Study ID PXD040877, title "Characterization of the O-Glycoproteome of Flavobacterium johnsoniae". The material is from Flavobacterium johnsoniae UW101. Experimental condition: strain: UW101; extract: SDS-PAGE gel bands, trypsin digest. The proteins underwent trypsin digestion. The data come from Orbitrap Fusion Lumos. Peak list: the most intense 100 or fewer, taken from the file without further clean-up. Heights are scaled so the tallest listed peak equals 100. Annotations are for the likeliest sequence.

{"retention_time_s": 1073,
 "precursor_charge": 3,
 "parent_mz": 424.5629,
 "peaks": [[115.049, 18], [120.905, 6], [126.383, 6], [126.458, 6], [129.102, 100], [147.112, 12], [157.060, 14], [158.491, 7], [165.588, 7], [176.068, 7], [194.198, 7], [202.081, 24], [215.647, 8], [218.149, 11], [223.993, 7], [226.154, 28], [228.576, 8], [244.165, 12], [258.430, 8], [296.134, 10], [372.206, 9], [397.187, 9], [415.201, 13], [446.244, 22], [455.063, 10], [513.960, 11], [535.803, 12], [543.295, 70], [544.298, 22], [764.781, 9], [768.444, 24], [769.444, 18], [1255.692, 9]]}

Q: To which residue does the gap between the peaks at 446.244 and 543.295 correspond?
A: The difference is 97.051, which corresponds to proline (P), residue mass 97.053.

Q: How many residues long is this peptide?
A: It contains 12 residues.

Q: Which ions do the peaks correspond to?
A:
y1 147.112
y2 218.149
y4 446.244
y5 543.295
y7 768.444
y10++ 535.803
b2 202.081
y1-H2O 129.102
int(PPMA) 397.187
y5 iso1 544.298
y7 iso1 769.444

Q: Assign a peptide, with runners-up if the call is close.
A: SNSSKPKPPMAK 99%

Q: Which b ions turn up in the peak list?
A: b2.

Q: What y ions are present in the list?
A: y1, y2, y4, y5, y7 and y10.

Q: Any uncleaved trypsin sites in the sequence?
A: Zero missed sites.

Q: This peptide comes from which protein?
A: Ribosomal large subunit pseudouridine synthase B (Fjoh_1384, A5FK52), residues 20 to 31.